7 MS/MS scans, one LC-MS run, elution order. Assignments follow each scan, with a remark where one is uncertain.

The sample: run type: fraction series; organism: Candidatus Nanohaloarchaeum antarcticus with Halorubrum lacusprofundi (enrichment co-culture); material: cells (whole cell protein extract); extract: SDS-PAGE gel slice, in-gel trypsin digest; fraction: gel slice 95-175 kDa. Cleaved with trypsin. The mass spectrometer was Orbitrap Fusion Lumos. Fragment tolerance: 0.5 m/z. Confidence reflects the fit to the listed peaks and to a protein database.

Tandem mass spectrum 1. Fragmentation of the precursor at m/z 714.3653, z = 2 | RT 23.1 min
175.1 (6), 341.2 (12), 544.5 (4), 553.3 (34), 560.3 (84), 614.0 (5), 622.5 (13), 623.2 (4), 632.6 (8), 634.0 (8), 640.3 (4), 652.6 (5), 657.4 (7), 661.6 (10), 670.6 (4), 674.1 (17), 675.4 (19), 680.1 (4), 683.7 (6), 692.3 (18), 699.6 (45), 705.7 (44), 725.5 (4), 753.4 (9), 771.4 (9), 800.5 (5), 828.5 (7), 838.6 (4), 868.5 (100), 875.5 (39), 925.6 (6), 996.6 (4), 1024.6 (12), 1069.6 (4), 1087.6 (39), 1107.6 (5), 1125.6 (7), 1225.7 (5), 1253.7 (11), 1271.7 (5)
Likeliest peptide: SPRPDSLN[+0.9840]GVTQR
How sure: confident, 99%
Chemical formula: C58H98N20O22
Annotation:
175.1,y1
341.2,b3
544.5,y10²⁺
553.3,b5
560.3,y5
622.5,y11²⁺
623.2,b6-NH3
640.3,b6
657.4,y6-H2O
675.4,y6
705.7,p-H2O²⁺
725.5,a7
753.4,b7
771.4,y7-NH3
868.5,b8
875.5,y8
925.6,b9
996.6,a10
1024.6,b10
1069.6,y10-H2O
1087.6,y10
1107.6,b11-H2O
1125.6,b11
1253.7,b12

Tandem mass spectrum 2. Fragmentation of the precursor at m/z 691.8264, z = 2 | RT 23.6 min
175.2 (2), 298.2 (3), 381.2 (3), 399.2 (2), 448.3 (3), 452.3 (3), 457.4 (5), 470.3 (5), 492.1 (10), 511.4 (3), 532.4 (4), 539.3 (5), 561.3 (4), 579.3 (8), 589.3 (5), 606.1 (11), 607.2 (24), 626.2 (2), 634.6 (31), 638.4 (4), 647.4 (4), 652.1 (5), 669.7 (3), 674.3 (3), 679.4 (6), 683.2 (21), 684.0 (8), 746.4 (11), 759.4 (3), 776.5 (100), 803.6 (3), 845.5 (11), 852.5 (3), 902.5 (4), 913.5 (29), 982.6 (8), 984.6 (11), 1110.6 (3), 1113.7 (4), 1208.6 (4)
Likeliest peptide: N[+0.9840]GPEAHPGANYVR
How sure: confident, 98%
Chemical formula: C59H87N19O20
Annotation:
175.2,y1
381.2,b4-H2O
399.2,b4
452.3,b5-H2O
457.4,y8²⁺
470.3,b5
579.3,a6
589.3,b6-H2O
606.1,y11²⁺
607.2,b6
634.6,y12²⁺
679.4,y6
683.2,p-H2O²⁺
759.4,y7-NH3
776.5,y7
913.5,y8
984.6,y9
1113.7,y10
1208.6,b12

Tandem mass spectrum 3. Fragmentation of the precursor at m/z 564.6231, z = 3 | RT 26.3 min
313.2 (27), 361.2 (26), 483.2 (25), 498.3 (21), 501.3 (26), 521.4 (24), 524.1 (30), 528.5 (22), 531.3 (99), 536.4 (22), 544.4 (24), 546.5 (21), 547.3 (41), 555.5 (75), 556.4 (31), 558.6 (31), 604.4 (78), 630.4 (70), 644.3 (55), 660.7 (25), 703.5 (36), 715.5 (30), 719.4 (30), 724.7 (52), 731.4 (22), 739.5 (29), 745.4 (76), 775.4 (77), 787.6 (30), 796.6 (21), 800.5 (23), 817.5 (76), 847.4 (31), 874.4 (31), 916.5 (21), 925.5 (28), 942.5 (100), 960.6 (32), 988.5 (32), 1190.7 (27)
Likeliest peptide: RGDVSEMVNVSVKDR with an M+1 precursor
How sure: probable, 90%
Chemical formula: C68H119N23O25S
Annotation:
498.3,b5-NH3
524.1,y9²⁺
544.4,b10²⁺
558.6,p-H2O³⁺
604.4,y5
644.3,b6
703.5,y6
739.5,y13²⁺
775.4,b7
800.5,y7-NH3
817.5,y7
874.4,b8
916.5,y8
988.5,b9

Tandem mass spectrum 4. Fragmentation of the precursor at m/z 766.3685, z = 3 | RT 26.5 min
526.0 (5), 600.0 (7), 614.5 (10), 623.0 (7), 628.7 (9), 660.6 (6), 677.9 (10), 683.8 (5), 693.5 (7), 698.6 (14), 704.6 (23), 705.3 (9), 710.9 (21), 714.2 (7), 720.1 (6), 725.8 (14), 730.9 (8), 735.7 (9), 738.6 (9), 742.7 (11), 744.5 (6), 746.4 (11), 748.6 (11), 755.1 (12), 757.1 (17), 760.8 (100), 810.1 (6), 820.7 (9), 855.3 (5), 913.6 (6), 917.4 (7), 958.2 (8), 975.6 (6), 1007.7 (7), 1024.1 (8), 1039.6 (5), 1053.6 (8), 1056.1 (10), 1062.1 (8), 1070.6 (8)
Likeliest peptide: AIPGTTDAAHM[+15.9949]STGLEHDELGR with an M+2 precursor
How sure: unlikely, 35%
Next best: something unlisted (likely, 65%)
Annotation:
704.6,y20³⁺
820.7,y15²⁺
855.3,y7
917.4,b10-H2O
1056.1,y20²⁺

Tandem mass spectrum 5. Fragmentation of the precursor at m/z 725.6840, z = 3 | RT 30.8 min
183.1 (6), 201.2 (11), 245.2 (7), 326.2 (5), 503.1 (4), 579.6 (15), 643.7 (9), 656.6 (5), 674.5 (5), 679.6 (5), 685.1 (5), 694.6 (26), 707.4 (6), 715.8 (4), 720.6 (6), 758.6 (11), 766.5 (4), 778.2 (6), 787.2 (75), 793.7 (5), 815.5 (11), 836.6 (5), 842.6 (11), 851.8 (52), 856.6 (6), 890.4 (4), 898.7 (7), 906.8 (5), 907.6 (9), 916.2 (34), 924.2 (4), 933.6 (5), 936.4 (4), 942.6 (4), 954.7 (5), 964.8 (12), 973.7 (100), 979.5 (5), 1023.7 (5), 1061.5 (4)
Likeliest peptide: EVDEEGQTEWRPLETTVR with an M+1 precursor
How sure: probable, 90%
Chemical formula: C92H144N26O35
Annotation:
201.2,a2
326.2,b3-H2O
579.6,y9²⁺
694.6,y11²⁺
758.6,y12²⁺
787.2,y13²⁺ or b7
815.5,y7
842.6,y14-H2O²⁺
851.8,y14²⁺
916.2,y15²⁺
964.8,y16-H2O²⁺ or y16-NH3²⁺
973.7,y16²⁺

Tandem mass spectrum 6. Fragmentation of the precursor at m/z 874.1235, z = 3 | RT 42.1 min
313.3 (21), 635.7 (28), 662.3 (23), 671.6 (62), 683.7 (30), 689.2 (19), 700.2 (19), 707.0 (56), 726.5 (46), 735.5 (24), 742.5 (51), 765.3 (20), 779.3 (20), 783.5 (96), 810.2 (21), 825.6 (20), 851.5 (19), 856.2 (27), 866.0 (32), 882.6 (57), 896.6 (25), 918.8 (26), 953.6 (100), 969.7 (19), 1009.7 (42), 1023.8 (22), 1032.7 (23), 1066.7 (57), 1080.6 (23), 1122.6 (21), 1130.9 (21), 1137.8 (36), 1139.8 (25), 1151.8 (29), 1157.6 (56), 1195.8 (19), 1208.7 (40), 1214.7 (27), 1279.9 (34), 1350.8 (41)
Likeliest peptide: LGGISEQVEDEIAAAALAVGASH[+57.0215]AGVK
How sure: unlikely, 35%
Next best: something unlisted (likely, 65%)
Annotation:
313.3,a4
662.3,b13-H2O²⁺
671.6,b13²⁺
707.0,b14²⁺
726.5,y7
742.5,b15²⁺
783.5,y8
825.6,b17-H2O²⁺
882.6,y9
953.6,y10
1023.8,y21-H2O²⁺
1032.7,y21²⁺
1066.7,y11
1137.8,y12
1157.6,b11
1208.7,y13
1279.9,y14
1350.8,y15

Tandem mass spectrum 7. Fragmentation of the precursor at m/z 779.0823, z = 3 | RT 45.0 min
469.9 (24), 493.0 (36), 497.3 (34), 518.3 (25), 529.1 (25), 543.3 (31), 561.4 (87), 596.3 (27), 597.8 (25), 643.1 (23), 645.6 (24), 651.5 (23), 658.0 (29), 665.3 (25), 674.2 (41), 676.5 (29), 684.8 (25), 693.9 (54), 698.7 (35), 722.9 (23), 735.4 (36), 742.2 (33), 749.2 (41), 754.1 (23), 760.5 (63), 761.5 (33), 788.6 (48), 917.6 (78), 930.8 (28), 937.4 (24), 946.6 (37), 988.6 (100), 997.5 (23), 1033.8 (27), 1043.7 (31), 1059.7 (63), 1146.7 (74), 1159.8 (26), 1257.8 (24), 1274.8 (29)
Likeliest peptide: VAINVVTSYLQSAAENLGLSER with an M+1 precursor
How sure: confident, 99%
Chemical formula: C101H168N28O35
Annotation:
497.3,b5
561.4,y5
596.3,b6
674.2,b13²⁺
788.6,y7
917.6,y8
988.6,y9
1059.7,y10
1146.7,y11
1257.8,b12-H2O
1274.8,y12